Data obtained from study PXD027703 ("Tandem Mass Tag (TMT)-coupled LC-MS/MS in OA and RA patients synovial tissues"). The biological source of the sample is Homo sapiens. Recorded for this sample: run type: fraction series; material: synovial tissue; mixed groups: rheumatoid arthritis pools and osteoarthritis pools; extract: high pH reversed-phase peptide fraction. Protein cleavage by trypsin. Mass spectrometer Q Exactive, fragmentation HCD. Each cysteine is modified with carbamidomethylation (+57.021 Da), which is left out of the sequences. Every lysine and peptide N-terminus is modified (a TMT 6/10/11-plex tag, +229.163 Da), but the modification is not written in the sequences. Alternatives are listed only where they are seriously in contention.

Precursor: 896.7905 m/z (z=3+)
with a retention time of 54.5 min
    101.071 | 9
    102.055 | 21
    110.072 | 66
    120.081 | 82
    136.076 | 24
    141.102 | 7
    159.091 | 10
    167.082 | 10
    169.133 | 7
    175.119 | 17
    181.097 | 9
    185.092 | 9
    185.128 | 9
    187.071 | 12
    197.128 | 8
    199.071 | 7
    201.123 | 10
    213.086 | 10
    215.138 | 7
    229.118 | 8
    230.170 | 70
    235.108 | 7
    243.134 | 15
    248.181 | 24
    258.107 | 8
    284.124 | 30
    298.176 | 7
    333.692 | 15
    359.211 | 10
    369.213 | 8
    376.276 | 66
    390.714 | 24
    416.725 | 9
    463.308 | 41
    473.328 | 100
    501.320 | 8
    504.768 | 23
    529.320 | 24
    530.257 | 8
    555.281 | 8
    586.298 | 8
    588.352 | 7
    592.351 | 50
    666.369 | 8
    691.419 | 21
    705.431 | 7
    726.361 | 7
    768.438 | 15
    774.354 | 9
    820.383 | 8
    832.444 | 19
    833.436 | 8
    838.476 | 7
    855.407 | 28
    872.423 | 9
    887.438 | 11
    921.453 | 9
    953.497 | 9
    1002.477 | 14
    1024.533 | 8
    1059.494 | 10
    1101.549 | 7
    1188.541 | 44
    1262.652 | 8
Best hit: EYFGEFGEIEAIELPM(ox)DPK
Posterior probability: 99%
Competing matches: -
Molecular formula: C118[13C]8H188N22[15N]2O38S
Precursor error: +1.9 ppm
Intensity explained: 43%
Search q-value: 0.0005
Protein's organism: Homo sapiens
Residues the ladder does not order: Y2-G4, I9-L14, P15-M16
Identified fragments:
102.055	imm. E
120.081	imm. F
136.076	imm. Y
230.170	intact tag
359.211	b1
376.276	y1
416.725	y5^2
473.328	y2
588.352	y3
726.361	b4
832.444	y5
855.407	b5
1002.477	b6
1059.494	b7
1188.541	b8